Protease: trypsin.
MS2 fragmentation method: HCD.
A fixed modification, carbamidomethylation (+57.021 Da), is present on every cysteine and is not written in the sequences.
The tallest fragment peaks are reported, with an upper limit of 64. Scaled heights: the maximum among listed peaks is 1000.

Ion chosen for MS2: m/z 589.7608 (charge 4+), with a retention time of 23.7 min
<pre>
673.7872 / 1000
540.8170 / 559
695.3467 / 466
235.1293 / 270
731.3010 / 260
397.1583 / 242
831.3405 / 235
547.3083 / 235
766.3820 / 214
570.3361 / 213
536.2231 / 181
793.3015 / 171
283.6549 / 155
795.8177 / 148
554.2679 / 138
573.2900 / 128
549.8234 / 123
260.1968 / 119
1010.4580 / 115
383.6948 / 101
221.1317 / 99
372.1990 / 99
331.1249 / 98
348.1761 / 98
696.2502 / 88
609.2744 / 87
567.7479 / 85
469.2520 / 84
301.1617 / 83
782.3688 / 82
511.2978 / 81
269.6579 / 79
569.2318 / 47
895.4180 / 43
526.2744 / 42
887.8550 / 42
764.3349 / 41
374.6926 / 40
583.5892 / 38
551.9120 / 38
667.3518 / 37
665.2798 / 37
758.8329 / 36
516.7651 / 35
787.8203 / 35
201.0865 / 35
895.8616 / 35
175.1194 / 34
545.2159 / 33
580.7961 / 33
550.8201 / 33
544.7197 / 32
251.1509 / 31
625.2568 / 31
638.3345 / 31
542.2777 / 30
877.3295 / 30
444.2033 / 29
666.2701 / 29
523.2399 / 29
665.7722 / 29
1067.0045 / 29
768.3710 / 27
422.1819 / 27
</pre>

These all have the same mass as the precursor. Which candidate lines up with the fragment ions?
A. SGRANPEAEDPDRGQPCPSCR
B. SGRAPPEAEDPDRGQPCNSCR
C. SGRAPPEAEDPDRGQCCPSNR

B fits best. Matched b and y ions by option: 5 for A, 25 for B and 23 for C.

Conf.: 99%
Interpreted peaks: 175.1194: y1+, 201.0865: internal-EA, 235.1293: b5++, 283.6549: b6++, 301.1617: b3+, 348.1761: b7++, 372.1990: b4+, 374.6926: b8-H2O++, 383.6948: b8++, 397.1583: y6++, 422.1819: y3+, 469.2520: b5+, 536.2231: y4+, 554.2679: internal-PDRGQ, 567.7479: y9++, 625.2568: y10++, 665.2798: y11-NH3++, 667.3518: a7+, 673.7872: y11++, 695.3467: b7+, 696.2502: y5+, 731.3010: y12++, 766.3820: b8+, 782.3688: b15++, 793.3015: y6+, 795.8177: y13++, 831.3405: y14++, 895.4180: b9+, 895.8616: y15++, 1010.4580: b10+